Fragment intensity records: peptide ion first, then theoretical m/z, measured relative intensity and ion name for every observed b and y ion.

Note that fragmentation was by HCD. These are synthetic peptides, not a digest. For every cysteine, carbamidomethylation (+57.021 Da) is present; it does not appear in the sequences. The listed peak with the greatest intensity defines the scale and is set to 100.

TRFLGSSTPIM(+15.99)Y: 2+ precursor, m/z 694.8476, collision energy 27
182.081 20 y1+
258.156 3 b2+
329.117 77 y2+
405.224 2 b3+
425.725 2 b8++
442.201 2 y3+
474.251 10 b9++
518.309 9 b4+
530.793 7 b10++
539.253 61 y4+
575.330 4 b5+
604.311 10 b11++
640.301 5 y5+
662.362 9 b6+
727.333 1 y6+
749.394 10 b7+
850.442 100 b8+
871.387 2 y8+
947.495 2 b9+
1060.579 73 b10+
1207.614 9 b11+

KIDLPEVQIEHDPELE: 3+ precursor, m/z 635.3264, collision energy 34
148.060 100 y1+
242.186 5 b2+
261.145 33 y2+
284.179 1 b5++
348.700 1 b6++
357.213 11 b3+
398.234 1 b7++
462.263 1 b8++
470.297 20 b4+
487.240 3 y4+
491.230 1 y8++
602.267 1 y5+
651.856 3 b11++
696.393 15 b6+
709.370 26 b12++
739.326 1 y6+
757.896 4 b13++
774.383 1 y13++
795.461 6 b7+
822.417 29 b14++
868.368 1 y7+
878.959 2 b15++
923.520 3 b8+
981.452 2 y8+
1036.604 1 b9+
1165.646 2 b10+

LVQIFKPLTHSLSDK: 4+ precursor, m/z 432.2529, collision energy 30
147.113 22 y1+
213.160 16 b2+
262.140 5 y2+
333.182 4 y9+++
341.218 24 b3+
343.677 15 y6++
349.172 12 y3+
375.880 3 y10+++
394.201 8 y7++
424.903 4 y11+++
450.743 3 y8++
454.302 3 b4+
462.256 9 y4+
462.598 6 y12+++
499.269 100 y9++
505.284 12 y13+++
538.307 25 y14+++
549.288 25 y5+
563.317 28 y10++
636.851 19 y11++
686.347 13 y6+
693.393 31 y12++
757.422 8 y13++
787.394 19 y7+
900.479 7 y8+
997.531 48 y9+
1125.626 4 y10+

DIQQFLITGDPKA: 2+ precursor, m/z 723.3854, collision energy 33
229.118 25 b2+
315.203 100 y3+
357.177 22 b3+
485.235 13 b4+
487.251 10 y5+
588.299 31 y6+
701.383 22 y7+
814.467 17 y8+
961.535 32 y9+
1089.594 14 y10+

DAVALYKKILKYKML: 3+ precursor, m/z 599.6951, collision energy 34
132.102 37 y1+
187.071 100 b2+
263.142 19 y2+
286.140 67 b3+
357.177 23 b4+
391.237 23 y3+
398.243 5 y6++
470.261 4 b5+
518.833 7 y8++
554.301 17 y4+
582.880 16 y9++
664.412 36 y10++
682.396 33 y5+
720.954 26 y11++
756.473 84 y12++
767.971 6 b13++
795.480 17 y6+
806.007 24 y13++
908.564 12 y7+
1036.659 19 y8+
1164.754 6 y9+
1327.817 3 y10+

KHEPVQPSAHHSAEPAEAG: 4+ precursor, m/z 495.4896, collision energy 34
147.076 54 y2+
266.161 6 b2+
360.195 9 b6++
395.204 17 b3+
445.890 4 b12+++
469.569 8 b13+++
496.567 1 y15+++
512.583 70 b14+++
544.934 73 b15+++
556.286 4 b10++
568.613 7 b16+++
591.325 3 b5+
611.627 3 b17+++
624.815 8 b11++
668.331 9 b12++
703.850 12 b13++
719.383 10 b6+
768.371 100 b14++
816.898 7 b15++
852.416 39 b16++
1111.564 4 b10+

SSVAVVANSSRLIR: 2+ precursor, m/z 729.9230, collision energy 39
175.071 24 b2+
175.119 100 y1+
274.140 77 b3+
288.203 7 y2+
345.177 95 b4+
401.287 11 y3+
423.251 4 y7++
444.245 19 b5+
458.770 5 y8++
508.304 10 y9++
557.838 11 y10++
593.357 16 y11++
642.891 8 y12++
644.420 3 y5+
686.407 6 y13++
728.394 4 b8+
731.452 6 y6+
845.495 8 y7+
916.532 21 y8+
1015.601 18 y9+
1058.559 7 b11+
1114.669 10 y10+
1171.643 4 b12+
1185.706 9 y11+
1284.727 6 b13+

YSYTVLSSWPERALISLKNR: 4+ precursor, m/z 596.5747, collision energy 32
175.119 5 y1+
251.103 27 b2+
309.190 3 y5++
365.732 1 y6++
417.257 4 y3+
432.930 4 y11+++
494.956 2 y12+++
515.214 2 b4+
523.967 2 y13+++
530.341 2 y4+
535.843 3 y9++
552.978 11 y14+++
590.672 14 y15+++
600.365 3 y10++
617.373 11 y5+
623.695 7 y16+++
648.891 59 y11++
657.378 7 y17+++
711.732 4 y18+++
730.457 6 y6+
740.743 2 y19+++
741.931 22 y12++
785.447 35 y13++
828.963 100 y14++
843.541 2 y7+
885.505 81 y15++
935.039 26 y16++
985.563 16 y17++

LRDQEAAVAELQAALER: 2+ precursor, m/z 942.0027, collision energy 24
175.119 89 y1+
270.192 36 b2+
385.219 100 b3+
642.321 52 b5+
784.395 20 b7+
800.462 67 y7+
929.505 18 y8+
1000.542 39 y9+
1083.543 61 b10+
1170.648 23 y11+
1241.685 44 y12+
1395.723 17 b13+
1498.786 62 y14+
1613.813 26 y15+
1708.886 68 b16+

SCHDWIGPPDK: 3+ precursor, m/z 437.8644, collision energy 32
147.113 11 y1+
228.626 10 y4++
248.070 2 b2+
250.582 2 b4++
257.137 3 y5++
262.140 9 y2+
313.679 1 y6++
343.621 13 b5++
359.193 50 y3+
385.129 7 b3+
400.163 1 b6++
456.245 45 y4+
500.156 60 b4+
513.267 100 y5+
532.762 1 y9++
612.777 1 y10++
626.351 7 y6+
686.235 34 b5+
799.319 2 b6+
812.430 1 y7+
856.341 2 b7+
927.457 1 y8+

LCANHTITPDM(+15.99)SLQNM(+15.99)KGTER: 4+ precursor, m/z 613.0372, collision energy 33
175.119 27 y1+
274.122 44 b2+
295.666 4 y5++
298.634 11 b5++
304.162 5 y2+
345.159 3 b3+
349.158 51 b6++
369.184 4 y6++
405.209 6 y3+
405.700 4 b7++
426.206 10 y7++
456.224 17 b8++
459.202 6 b4+
462.231 60 y4+
490.235 9 y8++
513.569 96 y13+++
546.777 14 y9++
547.252 14 y14+++
562.264 3 b10++
590.293 48 y10++
596.261 19 b5+
663.811 33 y11++
664.316 35 y17+++
679.297 23 b12++
697.309 48 b6+
702.330 6 y18+++
721.324 38 y12++
726.009 7 y19+++
737.361 19 y6+
759.010 14 b20+++
769.851 100 y13++
779.352 39 y20+++
810.393 30 b7+
820.374 28 y14++
851.404 24 y7+
876.916 6 y15++
911.440 28 b8+
927.440 7 y16++
979.463 26 y8+
1179.579 8 y10+